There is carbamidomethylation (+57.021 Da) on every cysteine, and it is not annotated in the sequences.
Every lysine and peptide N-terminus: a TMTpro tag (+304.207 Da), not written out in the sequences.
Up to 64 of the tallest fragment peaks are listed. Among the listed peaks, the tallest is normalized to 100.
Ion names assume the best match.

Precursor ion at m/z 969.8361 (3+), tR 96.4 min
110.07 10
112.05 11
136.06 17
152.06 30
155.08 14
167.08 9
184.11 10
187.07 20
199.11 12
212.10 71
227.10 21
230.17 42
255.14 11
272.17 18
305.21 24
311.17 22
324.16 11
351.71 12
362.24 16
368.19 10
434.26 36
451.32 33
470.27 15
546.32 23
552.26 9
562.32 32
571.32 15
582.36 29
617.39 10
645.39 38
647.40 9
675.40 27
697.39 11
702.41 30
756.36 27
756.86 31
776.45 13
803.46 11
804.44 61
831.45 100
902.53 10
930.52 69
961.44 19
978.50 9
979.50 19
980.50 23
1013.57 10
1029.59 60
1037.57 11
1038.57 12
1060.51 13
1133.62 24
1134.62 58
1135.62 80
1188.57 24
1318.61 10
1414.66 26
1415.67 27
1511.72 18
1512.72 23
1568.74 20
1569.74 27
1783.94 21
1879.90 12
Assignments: 272.17 [y2 +PR], 470.27 [y4 +PT], 571.32 [y5 +T], 961.44 [y8 +TCE], 1060.51 [y9 +V], 1188.57 [y11 +GA], 1414.66 [y13 +PE], 1511.72 [y14 +P], 756.36 [y14++], 1568.74 [y15 +G], 362.24 [b1 +G], 546.32 [b3 +PS], 645.39 [b4 +V], 702.41 [b5 +G], 831.45 [b6 +E], 930.52 [b7 +V], 1029.59 [b8 +V], 255.14 [y2-NH3], 617.39 [a4], 803.46 [a6], 902.53 [a7], 311.17 [internal VPN], 324.16 [internal PPE], 368.19 [internal PNVG], 305.21 [cleaved tag], 756.86 [y14++ iso1], 1415.67 [y13 iso1], 1512.72 [y14 iso1], 1569.74 [y15 iso1]
Sequence: GPSVGEVVPNVGPPEGAVTCETPTPR
Chance of being right: 99%
Modified residues: only the fixed ones
Elemental formula: C119[13C]7H204N32[15N]2O42S
Calculated monoisotopic mass: 2906.4769 Da
Precursor error: +3.3 ppm
Matched intensity: 47%
Protein match: RNA polymerase II-associated protein 1 (RPAP1, Q9BWH6)
Protein positions: 166-191
Protein's organism: Homo sapiens
Neutral mass: 2906.486 Da
Residues the ladder does not order: P2-S3, P9-V11, P14-E15, G16-A17, T19-E21, P23-T24, P25-R26
Further peaks fit a co-eluting peptide: EQLEPPEIDMK [z=2] - 451.32 [y1], 562.32 [b2], 582.36 [y2], 675.40 [b3], 697.39 [y3], 804.44 [b4], 1133.62 [y7]

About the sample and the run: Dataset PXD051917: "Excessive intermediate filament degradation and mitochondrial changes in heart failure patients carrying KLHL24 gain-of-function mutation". Material from Homo sapiens was analysed. Digestion was done with trypsin. The spectra come from Orbitrap Exploris 480, and fragmentation was by HCD.